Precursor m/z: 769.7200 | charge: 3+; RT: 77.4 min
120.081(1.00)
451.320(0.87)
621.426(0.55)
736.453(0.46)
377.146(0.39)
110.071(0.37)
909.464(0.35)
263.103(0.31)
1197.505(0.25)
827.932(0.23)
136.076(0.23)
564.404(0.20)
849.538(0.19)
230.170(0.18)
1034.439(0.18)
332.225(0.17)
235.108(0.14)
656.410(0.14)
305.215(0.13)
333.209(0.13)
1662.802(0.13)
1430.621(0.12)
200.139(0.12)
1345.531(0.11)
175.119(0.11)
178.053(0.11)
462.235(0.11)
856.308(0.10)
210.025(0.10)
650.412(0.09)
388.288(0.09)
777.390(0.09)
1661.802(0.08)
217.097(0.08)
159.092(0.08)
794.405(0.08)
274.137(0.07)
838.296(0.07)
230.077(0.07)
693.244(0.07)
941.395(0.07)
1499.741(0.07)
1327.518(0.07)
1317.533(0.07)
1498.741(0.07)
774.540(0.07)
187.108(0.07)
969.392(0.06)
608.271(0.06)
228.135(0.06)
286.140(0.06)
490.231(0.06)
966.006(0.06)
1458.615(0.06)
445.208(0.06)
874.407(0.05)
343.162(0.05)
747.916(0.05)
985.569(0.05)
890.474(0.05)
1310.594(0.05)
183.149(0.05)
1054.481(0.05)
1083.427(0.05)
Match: FDNLYC[+57.0215]C[+57.0215]RESILDGLK[+304.2071], 99%
Modifications: carbamidomethylation on C6, carbamidomethylation on C7 and a TMTpro tag on K16
Elemental formula: C94[13C]7H160N24[15N]2O31S2
Error: +0.9 ppm
Cleavages seen: 11 of 15
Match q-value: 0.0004
Identified fragments:
- y1 +K[+304.2071], 451.320
- y2 +L, 564.404
- y3 +G, 621.426
- y4 +D, 736.453
- y5 +L, 849.538
- y10 2+, 747.916
- y11 2+ +C[+57.0215], 827.932
- y12 2+ +Y, 909.464
- y13 2+ +L, 966.006
- b2 +FD, 263.103
- b3 +N, 377.146
- b4 +L, 490.231
- b10, 1345.531
- b11 +I, 1458.615
- b10-H2O, 1327.518
- a2, 235.108
- a4, 462.235
- a10, 1317.533
- a11, 1430.621
- int(NL-CO), 200.139
- int(NL), 228.135
- int(DN), 230.077
- int(LDG), 286.140
- int(DNL), 343.162
- imm F, 120.081
- imm Y, 136.076
- whole tag, 305.215

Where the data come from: Species in the dataset: Acyrthosiphon pisum and Mus musculus. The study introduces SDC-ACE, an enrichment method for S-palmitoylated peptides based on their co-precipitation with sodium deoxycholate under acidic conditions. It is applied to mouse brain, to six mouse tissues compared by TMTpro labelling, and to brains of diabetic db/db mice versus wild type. Sample conditions: material: tissue membrane protein fraction (pooled TMT mix of six tissues); tmt channels: kidney, heart, brain, liver, brown adipose tissue, white adipose tissue (2 replicates each), tissue mixture; extract: SDC-ACE enriched de-palmitoylated peptides; method: TMTpro labelling, high pH RP fractionation, Orbitrap Exploris 480, HCD; fraction: high pH fraction 05. Proteins were digested with trypsin. For these spectra the fragmentation method was HCD.